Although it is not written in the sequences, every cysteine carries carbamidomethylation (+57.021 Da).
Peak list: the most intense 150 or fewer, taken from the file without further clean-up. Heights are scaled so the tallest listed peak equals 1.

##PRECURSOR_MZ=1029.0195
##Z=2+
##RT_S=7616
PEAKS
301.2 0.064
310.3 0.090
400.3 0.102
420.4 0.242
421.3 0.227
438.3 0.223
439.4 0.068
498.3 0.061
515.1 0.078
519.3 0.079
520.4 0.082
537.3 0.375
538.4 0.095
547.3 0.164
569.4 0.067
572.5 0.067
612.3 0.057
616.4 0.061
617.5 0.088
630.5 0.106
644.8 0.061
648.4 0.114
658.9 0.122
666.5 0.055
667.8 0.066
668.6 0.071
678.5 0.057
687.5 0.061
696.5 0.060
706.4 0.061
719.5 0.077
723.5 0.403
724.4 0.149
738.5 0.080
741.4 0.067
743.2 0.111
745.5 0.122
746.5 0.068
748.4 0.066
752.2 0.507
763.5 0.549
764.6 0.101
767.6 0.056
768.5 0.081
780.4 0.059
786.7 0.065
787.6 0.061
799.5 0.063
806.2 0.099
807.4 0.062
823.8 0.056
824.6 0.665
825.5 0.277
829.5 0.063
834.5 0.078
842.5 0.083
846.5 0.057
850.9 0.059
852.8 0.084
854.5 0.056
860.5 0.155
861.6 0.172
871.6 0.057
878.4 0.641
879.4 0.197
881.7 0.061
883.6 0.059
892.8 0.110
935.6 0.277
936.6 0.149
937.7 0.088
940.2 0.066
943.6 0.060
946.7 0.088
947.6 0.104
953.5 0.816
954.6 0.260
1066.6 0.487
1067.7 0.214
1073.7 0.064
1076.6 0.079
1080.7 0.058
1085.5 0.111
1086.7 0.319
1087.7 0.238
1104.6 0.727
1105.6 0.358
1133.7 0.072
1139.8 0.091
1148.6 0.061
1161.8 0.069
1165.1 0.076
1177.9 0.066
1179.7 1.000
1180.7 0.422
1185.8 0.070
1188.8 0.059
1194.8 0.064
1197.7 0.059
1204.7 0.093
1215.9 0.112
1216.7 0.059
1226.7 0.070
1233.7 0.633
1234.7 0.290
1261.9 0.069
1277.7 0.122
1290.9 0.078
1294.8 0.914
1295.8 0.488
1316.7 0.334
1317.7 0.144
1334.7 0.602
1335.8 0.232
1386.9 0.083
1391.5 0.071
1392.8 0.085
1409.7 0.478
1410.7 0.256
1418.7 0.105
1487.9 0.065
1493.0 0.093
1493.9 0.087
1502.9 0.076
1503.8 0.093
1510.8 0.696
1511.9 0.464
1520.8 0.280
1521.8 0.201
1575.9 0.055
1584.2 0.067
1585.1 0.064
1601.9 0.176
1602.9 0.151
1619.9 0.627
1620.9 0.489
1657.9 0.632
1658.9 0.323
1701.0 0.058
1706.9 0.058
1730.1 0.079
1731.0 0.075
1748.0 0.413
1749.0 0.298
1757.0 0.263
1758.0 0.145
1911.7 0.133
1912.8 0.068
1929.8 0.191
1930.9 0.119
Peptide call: KGDVFTDDLIETWVQYK (0.99)
Modified residues: none
Elemental formula: C95H141N21O30
Monoisotopic mass: 2056.0153 Da
Intensity explained: 73%
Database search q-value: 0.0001
Measured neutral mass: 2056.024 Da
Order not fixed by the main ion series: K1-D3, Y16-K17
Ions assigned: 1179.7 y9, 1294.8 y10, 953.5 y7, 1104.6 b10, 1510.8 y12, 824.6 y6, 878.4 b8, 1233.7 b11, 1657.9 y13, 1619.9 b14, 1334.7 b12, 763.5 b7, 1620.9 b14 13C, 1295.8 y10 13C, 1066.6 y8, 1409.7 y11, 1511.9 y12 13C, 1180.7 y9 13C, 1748.0 b15, 723.5 y5, 537.3 y4, 1105.6 b10 13C, 1316.7 b12-H2O, 1658.9 y13 13C, 1086.7 b10-H2O, 1749.0 b15 13C, 1234.7 b11 13C, 1520.8 b13, 825.5 y6 13C, 935.6 y7-H2O, 1757.0 y14, 954.6 y7 13C, 1410.7 y11 13C, 420.4 y3-H2O, 1087.7 b10-H2O 13C, 1335.8 b12 13C, 438.3 y3, 1067.7 y8 13C, 1521.8 b13 13C, 879.4 b8 13C, 1601.9 b14-H2O, 547.3 b5, 860.5 b8-H2O, 724.4 y5 13C, 1758.0 y14 13C, 1277.7 y10-NH3, 745.5 b7-H2O, 648.4 b6, 630.5 b6-H2O, 400.3 b4, 764.6 b7 13C, 538.4 y4 13C, 1503.8 b13-NH3, 310.3 y2, 617.5 b11 2+, 1392.8 y11-NH3, 520.4 y4-NH3, 1076.6 a10, 1730.1 b15-H2O, 1502.9 b13-H2O, 1161.8 y9-H2O, 439.4 y3 13C, 301.2 b3, 829.5 y13 2+, 706.4 y5-NH3

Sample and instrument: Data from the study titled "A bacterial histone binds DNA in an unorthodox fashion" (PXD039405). Proteins were digested with trypsin. Ion dissociation was performed by CID. Fragment m/z values are accurate only to about 0.5.